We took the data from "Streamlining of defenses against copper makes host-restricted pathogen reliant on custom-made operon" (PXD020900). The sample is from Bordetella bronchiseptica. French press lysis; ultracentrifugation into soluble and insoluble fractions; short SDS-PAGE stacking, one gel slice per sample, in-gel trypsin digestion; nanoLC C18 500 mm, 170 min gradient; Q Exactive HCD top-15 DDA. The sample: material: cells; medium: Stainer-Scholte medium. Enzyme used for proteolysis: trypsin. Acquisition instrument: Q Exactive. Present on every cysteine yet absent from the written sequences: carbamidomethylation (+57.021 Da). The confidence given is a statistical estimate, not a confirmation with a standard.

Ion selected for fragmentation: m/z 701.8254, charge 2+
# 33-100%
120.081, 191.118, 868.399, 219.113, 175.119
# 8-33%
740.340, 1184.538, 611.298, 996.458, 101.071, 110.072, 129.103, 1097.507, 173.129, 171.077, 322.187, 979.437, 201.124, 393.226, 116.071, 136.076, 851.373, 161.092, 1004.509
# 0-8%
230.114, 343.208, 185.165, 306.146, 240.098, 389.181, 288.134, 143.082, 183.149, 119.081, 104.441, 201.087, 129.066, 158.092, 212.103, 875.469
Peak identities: 175.119 -> y1 | 322.187 -> y2 | 393.226 -> y3 | 611.298 -> y5 | 740.340 -> y6 | 868.399 -> y7 | 996.458 -> y8 | 1097.507 -> y9 | 1184.538 -> y10 | 219.113 -> b2 | 306.146 -> b3 | 158.092 -> y1-NH3 | 851.373 -> y7-NH3 | 979.437 -> y8-NH3 | 288.134 -> b3-H2O | 389.181 -> b4-H2O | 191.118 -> a2 | 212.103 -> internal TQ-H2O | 230.114 -> internal TQ | 101.071 -> Imm-Q | 120.081 -> Imm-F
Peptide: AFSTQQESMAFR (0.99)
Mods: none
Monoisotopic mass: 1401.6347 Da
Error: +1.1 ppm
Explained intensity: 75%
Species: Bordetella bronchiseptica
Measured neutral mass: 1401.636 Da
Residues whose order the peaks leave open: A1-F2, S8-M9